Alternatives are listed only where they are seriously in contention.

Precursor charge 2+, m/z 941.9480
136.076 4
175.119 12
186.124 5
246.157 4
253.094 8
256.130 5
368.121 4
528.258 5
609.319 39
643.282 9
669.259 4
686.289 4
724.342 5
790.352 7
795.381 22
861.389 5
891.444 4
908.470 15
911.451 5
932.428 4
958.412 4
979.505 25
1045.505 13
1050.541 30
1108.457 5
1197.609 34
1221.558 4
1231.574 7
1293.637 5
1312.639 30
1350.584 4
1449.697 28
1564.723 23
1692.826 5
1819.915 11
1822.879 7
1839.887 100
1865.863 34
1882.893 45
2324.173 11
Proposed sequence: [Carbamyl]-FKDHDFAAIADFGMVR
How sure: low
Lower-ranked matches: FK[Carbamyl]DHDFAAIADFGMVR (very low)
These differ only in where the modification sits.
Observed mass: 1881.881 Da
Ion assignments, taking the likeliest candidate: 1882.893 p+, 609.319 y5+, 1197.609 y11+, 1312.639 y12+, 1050.541 y10+, 1449.697 y13+, 979.505 y9+, 1564.723 y14+, 795.381 y7+, 908.470 y8+, 175.119 y1+, 253.094 int DH, 1692.826 y15+, 724.342 y6+, 368.121 int DHD, 891.444 y8-NH3+, 686.289 b5+, 958.412 b8-NH3+, 669.259 b5-NH3+

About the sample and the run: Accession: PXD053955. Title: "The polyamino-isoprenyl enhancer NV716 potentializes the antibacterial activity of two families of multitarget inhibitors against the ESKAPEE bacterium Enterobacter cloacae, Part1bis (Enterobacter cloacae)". The sample originates from Enterobacter cloacae. Conditions of this sample: strain: ATCC 23355; material: cell lysate; extract: streptavidin enrichment of click-labelled proteins. Proteins were proteolysed with trypsin. Acquisition instrument: Q Exactive Plus. The peak lists were processed by MaxQuant, which moves fragments of known charge to their 1+ m/z.